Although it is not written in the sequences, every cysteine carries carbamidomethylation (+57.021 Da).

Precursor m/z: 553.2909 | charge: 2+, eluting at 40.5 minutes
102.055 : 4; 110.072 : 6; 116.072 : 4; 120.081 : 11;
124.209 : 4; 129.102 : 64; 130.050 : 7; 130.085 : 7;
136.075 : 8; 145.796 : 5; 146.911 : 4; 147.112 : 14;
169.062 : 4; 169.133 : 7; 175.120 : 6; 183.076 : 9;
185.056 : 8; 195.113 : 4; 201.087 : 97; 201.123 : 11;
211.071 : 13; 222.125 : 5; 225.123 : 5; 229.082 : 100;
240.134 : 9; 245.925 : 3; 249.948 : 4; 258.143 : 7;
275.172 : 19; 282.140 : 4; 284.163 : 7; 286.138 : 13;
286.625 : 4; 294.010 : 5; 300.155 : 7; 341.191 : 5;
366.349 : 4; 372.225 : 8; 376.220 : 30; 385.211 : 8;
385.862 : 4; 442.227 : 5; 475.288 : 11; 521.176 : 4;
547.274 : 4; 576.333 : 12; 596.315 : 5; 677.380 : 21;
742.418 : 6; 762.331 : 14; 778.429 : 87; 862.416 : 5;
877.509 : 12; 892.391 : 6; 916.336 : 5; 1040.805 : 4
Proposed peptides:
- [Acetyl]-DAVTTTVTGAK: 99%
Mods: acetylation on the N-terminus | Chemical formula: C46H80N12O19 | Monoisotopic mass: 1104.5663 Da | Error: +0.9 ppm | Matched intensity: 69% | Cleavages seen: 8 of 10 | Observed mass: 1104.567 Da | Residues the ladder does not order: D1-A2, G9-A10
Assignments: 147.112 [y(1)], 275.172 [y(3)], 376.220 [y(4)], 475.288 [y(5)], 576.333 [y(6)], 677.380 [y(7)], 778.429 [y(8)], 877.509 [y(9)], 229.082 [b(2)], 129.102 [y(1)-H2O], 130.085 [y(1)-NH3], 201.123 [y(2)-NH3], 258.143 [y(3)-NH3], 211.071 [b(2)-H2O], 130.050 [a(1)], 201.087 [a(2)], 300.155 [a(3)]

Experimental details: The biological material was derived from Homo sapiens. The proteins were cleaved with trypsin. The experiment used HCD for fragmentation.